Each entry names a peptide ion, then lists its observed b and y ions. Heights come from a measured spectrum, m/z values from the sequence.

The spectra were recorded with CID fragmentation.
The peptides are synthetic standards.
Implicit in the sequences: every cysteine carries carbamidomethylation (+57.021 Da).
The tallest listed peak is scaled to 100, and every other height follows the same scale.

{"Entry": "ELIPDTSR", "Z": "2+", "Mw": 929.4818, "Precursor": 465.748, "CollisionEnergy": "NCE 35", "peaks": [[243.134, 12, "b2"], [288.143, 35, "y5^2"], [344.685, 5, "y6^2"], [356.218, 17, "b3"], [363.199, 1, "y3"], [478.226, 2, "y4"], [575.278, 100, "y5"], [688.362, 6, "y6"]]}

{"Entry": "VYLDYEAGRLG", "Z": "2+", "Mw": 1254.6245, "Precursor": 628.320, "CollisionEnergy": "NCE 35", "peaks": [[189.123, 5, "y2"], [263.139, 35, "b2"], [345.224, 11, "y3"], [376.223, 12, "b3"], [383.198, 1, "y7^2"], [402.246, 41, "y4"], [473.283, 39, "y5"], [491.250, 20, "b4"], [497.254, 10, "y9^2"], [534.261, 100, "b9^2"], [578.785, 8, "y10^2"], [590.803, 60, "b10^2"], [602.326, 40, "y6"], [654.313, 15, "b5"], [765.389, 36, "y7"], [783.356, 18, "b6"], [854.393, 21, "b7"], [880.416, 50, "y8"], [911.415, 6, "b8"], [993.500, 74, "y9"], [1067.516, 42, "b9"], [1156.563, 2, "y10"]]}

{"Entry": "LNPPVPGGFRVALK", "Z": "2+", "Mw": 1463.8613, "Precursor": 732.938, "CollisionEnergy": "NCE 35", "peaks": [[521.308, 2, "b5"], [619.374, 100, "y12^2"], [659.885, 2, "b13^2"], [676.396, 2, "y13^2"], [944.568, 11, "y9"], [1140.689, 3, "y11"], [1237.742, 2, "y12"]]}

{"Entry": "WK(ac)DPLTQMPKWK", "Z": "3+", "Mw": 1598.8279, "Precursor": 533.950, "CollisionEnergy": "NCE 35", "peaks": [[279.674, 6, "y4^2"], [285.140, 2, "b4^2"], [333.192, 6, "y2"], [341.682, 2, "b5^2"], [345.194, 6, "y5^2"], [357.192, 19, "b2"], [392.205, 12, "b6^2"], [409.223, 6, "y6^2"], [456.235, 6, "b7^2"], [459.747, 19, "y7^2"], [461.287, 3, "y3"], [472.219, 23, "b3"], [516.289, 19, "y8^2"], [558.340, 53, "y4"], [564.815, 100, "y9^2"], [569.272, 8, "b4"], [570.281, 2, "b9^2"], [622.329, 100, "y10^2"], [634.329, 1, "b10^2"], [682.356, 24, "b5"], [689.380, 21, "y5"], [707.382, 57, "y11^2"], [727.368, 11, "b11^2"], [783.404, 7, "b6"], [817.439, 12, "y6"], [911.462, 15, "b7"], [918.487, 10, "y7"], [1042.503, 4, "b8"], [1128.623, 1, "y9"]]}

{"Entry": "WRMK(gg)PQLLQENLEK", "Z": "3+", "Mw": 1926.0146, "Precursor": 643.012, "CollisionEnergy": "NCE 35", "peaks": [[276.155, 3, "y2"], [316.666, 3, "y5^2"], [343.188, 9, "b2"], [358.687, 11, "b4^2"], [380.695, 5, "y6^2"], [389.239, 5, "y3"], [407.213, 6, "b5^2"], [437.237, 7, "y7^2"], [471.242, 32, "b6^2"], [474.228, 6, "b3"], [493.779, 5, "y8^2"], [503.282, 17, "y4"], [527.784, 76, "b7^2"], [557.809, 5, "y9^2"], [584.326, 94, "b8^2"], [606.335, 67, "y10^2"], [632.325, 35, "y5"], [648.356, 2, "b9^2"], [712.877, 17, "b10^2"], [716.366, 60, "b4"], [727.404, 3, "y11^2"], [760.384, 100, "y6"], [769.898, 8, "b11^2"], [792.924, 4, "y12^2"], [813.419, 2, "b5"], [826.440, 21, "b12^2"], [870.975, 6, "y13^2"], [873.468, 84, "y7"], [890.962, 42, "b13^2"], [941.477, 11, "b6"], [986.552, 31, "y8"], [1054.562, 7, "b7"], [1114.610, 2, "y9"], [1167.646, 3, "b8"], [1211.663, 9, "y10"]]}

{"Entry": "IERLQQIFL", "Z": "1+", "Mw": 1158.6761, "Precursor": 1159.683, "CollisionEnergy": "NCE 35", "peaks": [[399.235, 7, "b3"], [512.319, 3, "b4"], [640.378, 6, "b5"], [768.436, 10, "b6"], [881.520, 11, "b7"], [917.557, 68, "y7"], [1028.589, 18, "b8"], [1046.599, 100, "y8"]]}

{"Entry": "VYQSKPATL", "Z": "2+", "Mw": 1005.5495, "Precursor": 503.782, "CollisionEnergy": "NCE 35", "peaks": [[233.150, 5, "y2"], [263.139, 46, "b2"], [304.187, 2, "y3"], [372.716, 57, "y7^2"], [387.711, 1, "b7^2"], [391.198, 41, "b3"], [401.239, 24, "y4"], [438.235, 70, "b8^2"], [454.248, 45, "y8^2"], [478.230, 21, "b4"], [529.334, 11, "y5"], [606.325, 15, "b5"], [616.366, 88, "y6"], [744.425, 100, "y7"], [774.414, 4, "b7"], [875.462, 9, "b8"], [907.488, 6, "y8"]]}

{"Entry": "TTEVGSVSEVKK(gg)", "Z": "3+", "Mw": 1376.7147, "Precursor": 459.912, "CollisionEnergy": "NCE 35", "peaks": [[203.103, 16, "b2"], [244.663, 2, "y3^2"], [309.184, 2, "y4^2"], [332.145, 3, "b3"], [352.701, 30, "y5^2"], [389.251, 14, "y2"], [402.235, 7, "y6^2"], [431.214, 5, "b4"], [445.751, 2, "y7^2"], [474.261, 13, "y8^2"], [488.319, 26, "y3"], [523.796, 20, "y9^2"], [559.290, 4, "b11^2"], [575.267, 7, "b6"], [588.317, 100, "y10^2"], [617.362, 14, "y4"], [638.841, 16, "y11^2"], [674.336, 5, "b7"], [704.394, 21, "y5"], [761.368, 1, "b8"], [803.462, 1, "y6"], [890.494, 2, "y7"], [947.516, 1, "y8"]]}

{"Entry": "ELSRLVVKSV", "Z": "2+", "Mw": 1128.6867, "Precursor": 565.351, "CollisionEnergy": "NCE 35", "peaks": [[205.118, 8, "y2"], [243.134, 1, "b2"], [333.213, 17, "y3"], [399.248, 2, "b7^2"], [400.771, 1, "y7^2"], [432.282, 11, "y4"], [444.287, 5, "y8^2"], [463.295, 4, "b8^2"], [486.267, 5, "b4"], [500.829, 13, "y9^2"], [506.811, 92, "b9^2"], [531.350, 3, "y5"], [599.351, 5, "b5"], [644.434, 2, "y6"], [698.420, 39, "b6"], [797.488, 100, "b7"], [800.535, 1, "y7"], [887.567, 6, "y8"], [925.583, 45, "b8"]]}